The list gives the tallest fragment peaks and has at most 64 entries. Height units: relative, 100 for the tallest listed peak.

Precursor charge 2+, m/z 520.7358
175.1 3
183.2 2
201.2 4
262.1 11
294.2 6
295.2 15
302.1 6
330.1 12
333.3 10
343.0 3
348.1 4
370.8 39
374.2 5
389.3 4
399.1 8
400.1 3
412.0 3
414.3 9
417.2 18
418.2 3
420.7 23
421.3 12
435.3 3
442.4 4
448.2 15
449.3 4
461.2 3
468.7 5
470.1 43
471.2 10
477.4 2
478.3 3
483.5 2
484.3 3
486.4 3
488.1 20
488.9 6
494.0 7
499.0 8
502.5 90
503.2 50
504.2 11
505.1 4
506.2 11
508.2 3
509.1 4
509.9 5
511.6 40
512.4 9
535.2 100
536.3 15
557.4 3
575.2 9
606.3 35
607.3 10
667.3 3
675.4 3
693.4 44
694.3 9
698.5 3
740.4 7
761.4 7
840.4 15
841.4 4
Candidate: EAFSASDASR
Probability correct: 0.99
Elemental formula: C42H65N13O18
Precursor mass error: -0.0 ppm
Cleavages seen: 8 of 9
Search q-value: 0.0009
Precursor neutral mass: 1039.457 Da
Fragment ions: 175.1 y1 | 262.1 y2 | 333.3 y3 | 448.2 y4 | 535.2 y5 | 606.3 y6 | 693.4 y7 | 840.4 y8 | 420.7 y8^2 | 201.2 b2 | 348.1 b3 | 506.2 b5 | 183.2 b2-H2O | 330.1 b3-H2O | 417.2 b4-H2O | 575.2 b6-H2O | 761.4 b8-H2O | 511.6 precursor-H2O^2 | 449.3 y4 M+1 | 536.3 y5 M+1 | 607.3 y6 M+1 | 694.3 y7 M+1 | 841.4 y8 M+1

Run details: Sample species: Clostridioides difficile 050-P50-2011. Sample conditions: material: cells (cytoplasmic proteome); genotype: wild type; treatment: high iron; dose: 15 µM iron; time: exponential growth phase; medium: Clostridium difficile minimal medium (CDMM). The sample was digested using trypsin. The instrument was LTQ Orbitrap Elite, and the fragmentation method was CID. Fragment m/z values are accurate only to about 0.5.